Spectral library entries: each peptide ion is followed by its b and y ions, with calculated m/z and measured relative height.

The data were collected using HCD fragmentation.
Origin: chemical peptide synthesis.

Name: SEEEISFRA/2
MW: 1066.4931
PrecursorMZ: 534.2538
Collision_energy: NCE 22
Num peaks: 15
217.082 82 b2
246.156 9 y2
297.174 2 y5^2
346.124 28 b3
393.224 20 y3
426.217 22 y7^2
475.167 47 b4
480.257 100 y4
489.730 22 b8^2
490.738 4 y8^2
588.251 23 b5
593.341 53 y5
675.283 6 b6
722.383 46 y6
851.426 100 y7

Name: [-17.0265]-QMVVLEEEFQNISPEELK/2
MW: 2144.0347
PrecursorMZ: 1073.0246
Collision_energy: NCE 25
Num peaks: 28
147.113 8 y1
260.197 14 y2
342.148 10 b3
389.239 6 y3
441.217 45 b4
518.282 2 y4
554.301 35 b5
615.335 85 y5
683.343 25 b6
702.367 100 y6
796.378 1 y13^2
812.386 14 b7
815.451 11 y7
852.920 9 y14^2
902.454 3 y15^2
929.494 28 y8
941.428 23 b8
1057.552 17 y9
1088.497 16 b9
1204.621 19 y10
1216.555 1 b10
1330.598 12 b11
1333.663 14 y11
1443.682 43 b12
1462.706 14 y12
1530.714 6 b13
1591.749 14 y13
1704.833 4 y14

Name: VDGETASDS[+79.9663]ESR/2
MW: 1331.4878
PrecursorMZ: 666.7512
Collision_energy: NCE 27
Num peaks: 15
175.119 9 y1
215.103 41 b2
272.124 23 b3
401.167 38 b4
466.671 7 y8^2
502.214 13 b5
558.192 19 y4
559.703 9 y10^2
573.251 15 b6
673.219 21 y5
760.251 72 y6
831.288 66 y7
932.336 100 y8
1118.400 37 y10
1233.427 14 y11